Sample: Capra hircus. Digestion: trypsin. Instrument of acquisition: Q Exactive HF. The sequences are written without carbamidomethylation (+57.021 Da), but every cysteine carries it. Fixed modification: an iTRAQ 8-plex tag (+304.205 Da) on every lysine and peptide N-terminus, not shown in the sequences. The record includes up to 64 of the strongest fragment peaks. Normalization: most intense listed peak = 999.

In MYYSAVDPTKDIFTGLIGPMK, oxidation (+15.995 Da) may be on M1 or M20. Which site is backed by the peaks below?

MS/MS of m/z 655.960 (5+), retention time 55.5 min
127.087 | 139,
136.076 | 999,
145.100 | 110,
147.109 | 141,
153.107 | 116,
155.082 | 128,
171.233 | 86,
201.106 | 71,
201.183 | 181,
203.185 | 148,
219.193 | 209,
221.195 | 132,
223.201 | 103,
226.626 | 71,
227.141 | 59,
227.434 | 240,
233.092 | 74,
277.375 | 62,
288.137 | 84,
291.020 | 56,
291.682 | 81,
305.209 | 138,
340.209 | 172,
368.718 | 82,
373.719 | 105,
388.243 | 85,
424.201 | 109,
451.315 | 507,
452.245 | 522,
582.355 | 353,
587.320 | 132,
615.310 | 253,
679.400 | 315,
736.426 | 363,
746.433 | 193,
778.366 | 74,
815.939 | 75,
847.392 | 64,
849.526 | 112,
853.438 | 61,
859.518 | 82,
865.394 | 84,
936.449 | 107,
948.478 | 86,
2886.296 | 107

M1 fits b1 at 452.245, y2 at 582.355 and y4 at 736.426; the alternative, M20, fails to. The position is M1, as in M(+15.99)YYSAVDPTKDIFTGLIGPMK.

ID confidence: near certain
Peak annotations:
  451.315 y1
  582.355 y2
  291.682 y2++
  679.400 y3
  340.209 y3++
  736.426 y4
  368.718 y4++
  849.526 y5
  452.245 b1
  615.310 b2
  778.366 b3
  865.394 b4
  936.449 b5
  948.478 b11++
  847.392 b4-H2O
  587.320 a2
  127.087 int GP-CO
  155.082 int GP
  746.433 int DPTK
  859.518 int PTKDI
  136.076 Imm-Y
  305.209 tag ion